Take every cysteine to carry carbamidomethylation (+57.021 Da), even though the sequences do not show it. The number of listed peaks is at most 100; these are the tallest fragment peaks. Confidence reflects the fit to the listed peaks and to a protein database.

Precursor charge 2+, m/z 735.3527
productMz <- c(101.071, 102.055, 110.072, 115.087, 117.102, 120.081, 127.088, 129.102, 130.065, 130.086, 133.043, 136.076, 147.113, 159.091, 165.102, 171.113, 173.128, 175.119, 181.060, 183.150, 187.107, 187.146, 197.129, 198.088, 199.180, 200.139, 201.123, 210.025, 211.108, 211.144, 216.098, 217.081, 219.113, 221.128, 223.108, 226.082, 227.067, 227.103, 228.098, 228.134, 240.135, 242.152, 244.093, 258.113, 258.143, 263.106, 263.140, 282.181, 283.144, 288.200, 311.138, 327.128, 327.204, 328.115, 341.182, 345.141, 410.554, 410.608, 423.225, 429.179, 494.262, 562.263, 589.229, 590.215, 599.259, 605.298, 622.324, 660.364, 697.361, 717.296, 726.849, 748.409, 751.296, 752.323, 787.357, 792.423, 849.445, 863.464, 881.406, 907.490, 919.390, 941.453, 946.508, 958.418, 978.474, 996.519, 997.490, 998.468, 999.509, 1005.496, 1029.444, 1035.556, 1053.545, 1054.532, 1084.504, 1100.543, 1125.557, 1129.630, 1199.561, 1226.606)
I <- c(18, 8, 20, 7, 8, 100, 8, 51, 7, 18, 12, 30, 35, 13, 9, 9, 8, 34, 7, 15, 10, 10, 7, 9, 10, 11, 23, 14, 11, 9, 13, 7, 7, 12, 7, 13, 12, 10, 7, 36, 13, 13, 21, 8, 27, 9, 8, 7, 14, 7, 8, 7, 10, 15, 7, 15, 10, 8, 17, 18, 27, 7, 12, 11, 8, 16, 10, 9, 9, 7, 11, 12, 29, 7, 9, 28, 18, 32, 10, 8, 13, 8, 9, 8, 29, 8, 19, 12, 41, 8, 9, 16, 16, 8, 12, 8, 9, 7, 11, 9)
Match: QDTFDAGLQAFEK, 99%
Mods: none; Chemical formula: C65H96N16O23; Share of listed intensity explained: 38%; Backbone bonds with an ion: 8 of 12; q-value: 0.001; From protein: SH3 domain-containing protein (DPMN_194384, A0A9D3XYY4); Residues: 1669-1681
Peaks accounted for: a1 = 101.071, imm(E) = 102.055, imm(F) = 120.081, y1-H2O = 129.102, y1-NH3 = 130.086, y1 = 147.113, a2 = 216.098, b2-H2O = 226.082, b2-NH3 = 227.067, internal AGL = 242.152, b2 = 244.093, y2-H2O = 258.143, b3-H2O = 327.128, b3-NH3 = 328.115, b3 = 345.141, y3 = 423.225, y4 = 494.262, b5-H2O = 589.229, b5-NH3 = 590.215, y5-NH3 = 605.298, y5 = 622.324, y7 = 792.423, y8 = 863.464, b9-H2O = 958.418, y10 = 1125.557, y11 = 1226.606

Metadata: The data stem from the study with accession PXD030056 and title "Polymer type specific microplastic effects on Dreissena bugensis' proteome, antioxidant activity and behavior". Origin (species): Dreissena rostriformis bugensis. Quagga mussels (Dreissena bugensis) were exposed for nine days to microplastic particles of polyamide, polyethylene terephthalate, polystyrene or polylactic acid, or to ground mussel shell as a natural particle control. Behaviour, antioxidant enzyme activity and the digestive gland proteome were compared between exposure groups. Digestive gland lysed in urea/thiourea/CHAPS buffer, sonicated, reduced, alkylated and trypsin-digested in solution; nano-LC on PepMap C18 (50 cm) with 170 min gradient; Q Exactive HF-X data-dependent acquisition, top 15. Proteins were proteolysed with trypsin. Run on Q Exactive HF-X.